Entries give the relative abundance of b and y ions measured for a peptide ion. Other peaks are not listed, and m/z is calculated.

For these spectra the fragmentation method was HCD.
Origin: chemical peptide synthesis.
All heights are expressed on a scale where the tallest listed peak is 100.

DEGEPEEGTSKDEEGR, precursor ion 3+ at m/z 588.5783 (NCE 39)
175.12	15 "y1"
181.10	5 "y3++"
232.14	20 "y2"
245.08	72 "b2"
302.10	40 "b3"
361.18	12 "y3"
489.73	14 "y9++"
490.23	24 "y4"
554.25	26 "y10++"
605.25	26 "y5"
618.77	14 "y11++"
667.30	100 "y12++"
733.35	18 "y6"
820.38	23 "y7"
921.43	10 "y8"
978.45	39 "y9"
1107.49	27 "y10"
1236.53	13 "y11"

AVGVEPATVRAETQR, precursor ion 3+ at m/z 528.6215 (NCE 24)
171.11	15 "b2"
175.12	1 "y1"
228.13	4 "b3"
327.20	3 "b4"
380.71	1 "y6++"
404.23	1 "y3"
430.24	1 "y7++"
456.25	2 "b5"
480.76	1 "y8++"
516.28	1 "y9++"
564.81	20 "y10++"
604.30	1 "y5"
629.33	24 "y11++"
678.87	5 "y12++"
707.38	100 "y13++"
756.91	1 "y14++"

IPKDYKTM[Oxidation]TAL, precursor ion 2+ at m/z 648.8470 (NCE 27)
203.14	1 "y2"
211.14	6 "b2"
304.19	1 "y3"
339.24	4 "b3"
451.22	1 "y4"
454.27	4 "b4"
497.26	2 "b8++"
543.78	21 "y9++"
547.78	5 "b9++"
552.27	2 "y5"
583.30	30 "b10++"
592.30	100 "y10++"
680.36	3 "y6"
745.42	3 "b6"
843.43	5 "y7"
958.46	14 "y8"
993.51	2 "b8"
1086.55	13 "y9"
1165.59	1 "b10"
1183.60	5 "y10"

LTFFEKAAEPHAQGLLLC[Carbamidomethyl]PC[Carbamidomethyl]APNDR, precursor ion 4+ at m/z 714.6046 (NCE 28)
175.12	7 "y1"
215.14	3 "b2"
251.12	3 "y4++"
286.64	2 "y5++"
362.21	2 "b3"
415.18	66 "y7++"
495.20	14 "y8++"
501.24	35 "y4"
509.28	1 "b4"
572.28	21 "y5"
636.32	1 "b11++"
638.32	2 "b5"
671.84	2 "b12++"
676.35	2 "b18+++"
708.70	5 "b19+++"
732.31	13 "y6"
735.87	3 "b13++"
764.38	11 "b14++"
820.93	36 "b15++"
829.36	100 "y7"
877.47	71 "b16++"
908.49	3 "b8"
934.01	39 "b17++"
989.39	6 "y8"
1014.02	16 "b18++"
1037.53	5 "b9"

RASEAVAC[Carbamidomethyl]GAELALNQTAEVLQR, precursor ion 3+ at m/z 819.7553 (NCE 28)
175.12	44 "y1"
303.18	25 "y2"
416.26	55 "y3"
451.71	20 "b9++"
487.23	37 "b10++"
515.26	41 "b5"
515.33	35 "y4"
551.75	95 "b11++"
608.29	60 "b12++"
614.33	47 "b6"
643.81	43 "b13++"
644.37	37 "y5"
685.36	38 "b7"
700.35	16 "b14++"
715.41	56 "y6"
816.46	71 "y7"
821.40	20 "b16++"
845.39	18 "b8"
871.93	16 "b17++"
902.41	14 "b9"
944.52	48 "y8"
972.00	13 "y18++"
1058.56	100 "y9"
1102.49	82 "b11"
1171.64	35 "y10"
1215.58	18 "b12"
1242.68	30 "y11"
1286.62	47 "b13"
1399.70	20 "b14"

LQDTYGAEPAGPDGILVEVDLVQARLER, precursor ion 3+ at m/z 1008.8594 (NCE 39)
175.12	70 "y1"
209.13	2 "y3++"
242.15	70 "b2"
304.16	7 "y2"
357.18	38 "b3"
417.25	15 "y3"
458.22	13 "b4"
492.80	41 "y8++"
550.31	5 "y9++"
573.35	3 "y4"
599.85	8 "y10++"
621.29	2 "b5"
644.38	5 "y5"
664.37	3 "y11++"
713.90	7 "y12++"
749.35	2 "b7"
770.45	11 "y13++"
772.44	8 "y6"
826.99	3 "y14++"
855.50	100 "y15++"
871.51	4 "y7"
961.54	11 "y17++"
984.59	40 "y8"
990.05	19 "y18++"
1025.57	8 "y19++"
1074.09	42 "y20++"
1099.62	8 "y9"
1138.62	4 "y21++"
1198.69	7 "y10"
1202.65	10 "y23++"
1284.18	3 "y24++"
1327.73	8 "y11"
1426.80	4 "y12"
1539.89	6 "y13"

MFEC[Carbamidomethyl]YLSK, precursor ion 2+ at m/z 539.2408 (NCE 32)
147.11	8 "y1"
234.14	28 "y2"
279.12	23 "b2"
335.67	1 "y5++"
347.23	20 "y3"
400.19	1 "y6++"
408.16	5 "b3"
473.72	7 "y7++"
510.29	17 "y4"
568.19	1 "b4"
670.32	40 "y5"
731.25	1 "b5"
799.37	100 "y6"
946.43	70 "y7"

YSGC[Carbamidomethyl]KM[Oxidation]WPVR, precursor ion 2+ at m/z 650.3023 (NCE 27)
175.12	28 "y1"
251.10	16 "b2"
274.19	3 "y2"
308.12	3 "b3"
371.24	49 "y3"
416.73	2 "y6++"
468.15	12 "b4"
496.74	16 "y7++"
513.71	3 "b8++"
525.25	88 "y8++"
557.32	39 "y4"
568.77	100 "y9++"
596.25	11 "b5"
704.35	41 "y5"
743.29	11 "b6"
832.45	24 "y6"
929.36	13 "b7"
992.48	8 "y7"
1049.50	29 "y8"
1125.49	11 "b9"
1136.53	4 "y9"

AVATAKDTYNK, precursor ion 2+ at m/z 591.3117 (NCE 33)
147.11	42 "y1"
171.11	100 "b2"
242.15	28 "b3"
261.16	33 "y2"
470.74	34 "y8++"
506.26	75 "y9++"
525.27	26 "y4"
555.79	20 "y10++"
640.29	33 "y5"
657.36	10 "b7"
768.39	48 "y6"
839.43	60 "y7"
940.47	53 "y8"
1011.51	100 "y9"
1035.51	11 "b10"

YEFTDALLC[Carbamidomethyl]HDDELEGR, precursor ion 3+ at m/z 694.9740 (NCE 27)
175.12	1 "y1"
232.14	7 "y2"
293.11	59 "b2"
361.18	2 "y3"
440.18	4 "b3"
474.27	3 "y4"
485.71	4 "y8++"
541.23	1 "b4"
565.73	9 "y9++"
603.31	4 "y5"
622.27	12 "y10++"
656.26	1 "b5"
678.81	10 "y11++"
683.29	2 "b11++"
714.33	20 "y12++"
718.34	4 "y6"
727.29	1 "b6"
771.85	22 "y13++"
822.37	39 "y14++"
833.36	6 "y7"
840.38	1 "b7"
895.90	100 "y15++"
926.39	1 "b15++"
960.43	15 "y16++"
970.42	9 "y8"
1130.45	13 "y9"
1243.54	8 "y10"
1356.62	1 "y11"
1542.69	1 "y13"

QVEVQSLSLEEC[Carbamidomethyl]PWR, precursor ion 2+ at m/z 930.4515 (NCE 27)
175.12	5 "y1"
228.13	26 "b2"
357.18	39 "b3"
456.25	15 "b4"
458.25	23 "y3"
584.30	4 "b5"
618.28	33 "y4"
747.32	22 "y5"
784.42	4 "b7"
876.37	49 "y6"
989.45	31 "y7"
1076.48	100 "y8"
1189.57	37 "y9"
1276.60	90 "y10"
1404.66	81 "y11"
1503.73	35 "y12"
1632.77	43 "y13"